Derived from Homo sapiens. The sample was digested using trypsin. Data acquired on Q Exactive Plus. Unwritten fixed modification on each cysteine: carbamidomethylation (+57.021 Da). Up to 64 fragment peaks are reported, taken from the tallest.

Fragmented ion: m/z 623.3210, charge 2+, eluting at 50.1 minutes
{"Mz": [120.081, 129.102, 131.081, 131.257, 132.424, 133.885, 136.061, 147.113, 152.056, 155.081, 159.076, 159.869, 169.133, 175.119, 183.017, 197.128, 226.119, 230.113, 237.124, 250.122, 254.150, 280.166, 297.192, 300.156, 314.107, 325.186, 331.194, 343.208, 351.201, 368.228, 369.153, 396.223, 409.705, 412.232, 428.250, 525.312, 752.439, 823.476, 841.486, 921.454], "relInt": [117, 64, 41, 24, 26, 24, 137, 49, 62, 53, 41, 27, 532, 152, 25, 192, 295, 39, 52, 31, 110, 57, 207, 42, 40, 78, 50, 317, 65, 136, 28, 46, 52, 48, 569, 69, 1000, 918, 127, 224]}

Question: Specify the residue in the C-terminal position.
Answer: Arginine (R)

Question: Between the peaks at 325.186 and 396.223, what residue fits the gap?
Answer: The step is 71.037; alanine (A) has residue mass 71.037 and matches it.

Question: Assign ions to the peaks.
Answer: y1 +R 175.12, y3 +PA 343.21, y9 921.45, b3 +AGP 226.12, b4 +V 325.19, b5 +A 396.22, y4-98 412.23, y5-98 525.31, y8-98 752.44, y9-98 823.48, a4 297.19, a5 368.23, int(GP) 155.08, int(PV-28) 169.13, int(PV) 197.13, int(GPV) 254.15

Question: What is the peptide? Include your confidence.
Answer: AGPVAGGLLS[Phospho]PAR [secure]

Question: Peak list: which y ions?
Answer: y1, y3 and y9.

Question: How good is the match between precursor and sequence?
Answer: m/z (calc) = 623.3212; error = -0.3 ppm.